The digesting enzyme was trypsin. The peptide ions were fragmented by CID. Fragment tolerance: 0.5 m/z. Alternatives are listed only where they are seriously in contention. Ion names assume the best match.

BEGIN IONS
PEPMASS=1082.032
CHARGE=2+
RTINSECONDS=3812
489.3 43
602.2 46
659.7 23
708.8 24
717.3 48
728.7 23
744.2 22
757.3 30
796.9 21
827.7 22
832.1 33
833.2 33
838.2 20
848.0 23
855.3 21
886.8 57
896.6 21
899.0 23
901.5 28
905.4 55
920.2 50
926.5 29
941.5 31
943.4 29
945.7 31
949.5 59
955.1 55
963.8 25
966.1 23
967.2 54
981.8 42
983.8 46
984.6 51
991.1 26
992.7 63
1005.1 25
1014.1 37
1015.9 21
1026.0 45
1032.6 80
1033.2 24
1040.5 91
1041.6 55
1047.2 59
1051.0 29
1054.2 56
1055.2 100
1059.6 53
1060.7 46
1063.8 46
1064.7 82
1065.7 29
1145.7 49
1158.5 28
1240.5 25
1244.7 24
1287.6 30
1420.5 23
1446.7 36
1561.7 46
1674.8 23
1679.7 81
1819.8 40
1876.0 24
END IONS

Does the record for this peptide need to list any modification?
Yes - oxidation on M7.

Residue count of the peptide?
The peptide is 20 residues long.

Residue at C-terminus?
R, that is, arginine.

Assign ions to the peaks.
m/z 489.3: y4
m/z 602.2: y5
m/z 717.3: y6
m/z 1059.6: y9
m/z 1158.5: y10
m/z 1287.6: y11
m/z 796.9: y14^2
m/z 1679.7: y15
m/z 1446.7: b14
m/z 1561.7: b15
m/z 1674.8: b16
m/z 757.3: b8-H2O

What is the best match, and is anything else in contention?
EAAVISM(+15.99)GTEVNDLDLSNIR [very high, 99%]

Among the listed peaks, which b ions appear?
b14, b15 and b16.

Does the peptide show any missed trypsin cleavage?
Count: 0.

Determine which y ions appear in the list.
y4, y5, y6, y9, y10, y11, y14 and y15.